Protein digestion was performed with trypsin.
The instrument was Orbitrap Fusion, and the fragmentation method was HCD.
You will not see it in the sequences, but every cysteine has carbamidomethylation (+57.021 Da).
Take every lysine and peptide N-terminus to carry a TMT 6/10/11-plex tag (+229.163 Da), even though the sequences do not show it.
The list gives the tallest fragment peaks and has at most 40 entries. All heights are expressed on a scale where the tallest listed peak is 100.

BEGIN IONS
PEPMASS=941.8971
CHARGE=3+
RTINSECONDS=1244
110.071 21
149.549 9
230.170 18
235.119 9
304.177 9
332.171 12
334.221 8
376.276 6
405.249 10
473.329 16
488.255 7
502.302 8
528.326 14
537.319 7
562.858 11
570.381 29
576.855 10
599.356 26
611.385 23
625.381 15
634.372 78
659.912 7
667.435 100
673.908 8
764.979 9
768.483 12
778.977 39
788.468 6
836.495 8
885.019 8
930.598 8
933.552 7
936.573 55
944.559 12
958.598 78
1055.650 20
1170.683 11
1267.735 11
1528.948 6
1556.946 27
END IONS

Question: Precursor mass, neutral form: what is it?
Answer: Mass (neutral) 2822.669 Da, computed as (m/z − 1.00728) × 3.

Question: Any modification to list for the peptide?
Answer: No modification to report.

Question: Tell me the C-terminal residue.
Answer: Lysine (K).

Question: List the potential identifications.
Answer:
* EEIKPPPPPLPPHPATPPPK (99%)

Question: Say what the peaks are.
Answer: {"imm(H)": 110.071, "whole tag": 230.170, "int. PH": 235.119, "int. PPH": 332.171, "y4^2": 334.221, "y1": 376.276, "int. PPPL": 405.249, "y2": 473.329, "b2": 488.255, "int. PPPPL": 502.302, "b5^2": 528.326, "y8^2": 537.319, "y3": 570.381, "b6^2": 576.855, "int. PPPPPL": 599.356, "b7^2": 625.381, "y10^2": 634.372, "y4": 667.435, "b8^2": 673.908, "y5": 768.483, "b10^2": 778.977, "y14^2": 836.495, "y15^2": 885.019, "a4": 930.598, "y16^2": 933.552, "y7": 936.573, "b13^2": 944.559, "b4": 958.598, "b5": 1055.650, "y9": 1170.683, "y10": 1267.735, "a10": 1528.948, "b10": 1556.946}

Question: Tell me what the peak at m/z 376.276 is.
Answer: The signal at m/z 376.276 corresponds to y1, namely the last residue (K), charge 1+.

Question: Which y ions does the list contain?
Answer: y1, y2, y3, y4, y5, y7, y8, y9, y10, y14, y15 and y16.

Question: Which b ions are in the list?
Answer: b2, b4, b5, b6, b7, b8, b10 and b13.

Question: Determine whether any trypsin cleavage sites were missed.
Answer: No missed cleavages.